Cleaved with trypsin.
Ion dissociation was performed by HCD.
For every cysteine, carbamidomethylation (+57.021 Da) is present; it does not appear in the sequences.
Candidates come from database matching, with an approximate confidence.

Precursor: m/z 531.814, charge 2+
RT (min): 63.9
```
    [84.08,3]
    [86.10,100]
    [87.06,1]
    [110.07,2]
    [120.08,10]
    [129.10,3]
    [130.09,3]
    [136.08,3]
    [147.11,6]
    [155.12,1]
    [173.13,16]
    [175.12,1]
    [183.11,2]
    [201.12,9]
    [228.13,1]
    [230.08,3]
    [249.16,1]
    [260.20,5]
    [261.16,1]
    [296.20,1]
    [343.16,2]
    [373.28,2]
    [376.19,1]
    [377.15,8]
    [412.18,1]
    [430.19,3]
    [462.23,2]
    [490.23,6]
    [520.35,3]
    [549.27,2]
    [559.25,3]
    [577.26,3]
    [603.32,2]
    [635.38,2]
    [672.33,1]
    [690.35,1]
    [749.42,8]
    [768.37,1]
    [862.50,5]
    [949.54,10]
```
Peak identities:
147.11  y(1)+
260.20  y(2)+
373.28  y(3)+
520.35  y(4)+
635.38  y(5)+
749.42  y(6)+
862.50  y(7)+
949.54  y(8)+
201.12  b(2)+
690.35  b(6)+
129.10  y(1)-H2O+
130.09  y(1)-NH3+
183.11  b(2)-H2O+
296.20  b(3)-H2O+
672.33  b(6)-H2O+
173.13  a(2)+
228.13  int IN
230.08  int ND
261.16  int FI
343.16  int IND
376.19  int DFI
377.15  int NDF
430.19  int SIND
490.23  int INDF
84.08  imm K-NH3
86.10  imm L/I
87.06  imm N
120.08  imm F
Candidates, best first:
  ISINDFIIK (very strong)
Modifications: none
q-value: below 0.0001
Residues whose order the peaks leave open: none